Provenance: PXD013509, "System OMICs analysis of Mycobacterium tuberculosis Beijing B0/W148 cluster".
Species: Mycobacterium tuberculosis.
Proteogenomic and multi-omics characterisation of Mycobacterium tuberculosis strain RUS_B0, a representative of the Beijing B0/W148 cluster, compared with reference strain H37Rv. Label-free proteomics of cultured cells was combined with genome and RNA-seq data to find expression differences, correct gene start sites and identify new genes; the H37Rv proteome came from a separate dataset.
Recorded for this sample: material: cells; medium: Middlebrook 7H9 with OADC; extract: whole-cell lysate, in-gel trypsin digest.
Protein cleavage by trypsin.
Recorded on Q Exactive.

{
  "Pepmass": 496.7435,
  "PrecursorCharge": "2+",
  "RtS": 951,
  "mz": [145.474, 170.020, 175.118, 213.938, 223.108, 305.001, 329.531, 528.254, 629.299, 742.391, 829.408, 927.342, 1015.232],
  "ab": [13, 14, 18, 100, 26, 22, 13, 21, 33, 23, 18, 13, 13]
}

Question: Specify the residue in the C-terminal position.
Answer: Residue: arginine (R).

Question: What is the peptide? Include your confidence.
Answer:
  YSLTSHER [0.99]

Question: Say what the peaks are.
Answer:
175.12: y1
223.11: a2
528.25: y4
629.30: y5
742.39: y6
829.41: y7

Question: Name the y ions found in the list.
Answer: y1, y4, y5, y6 and y7.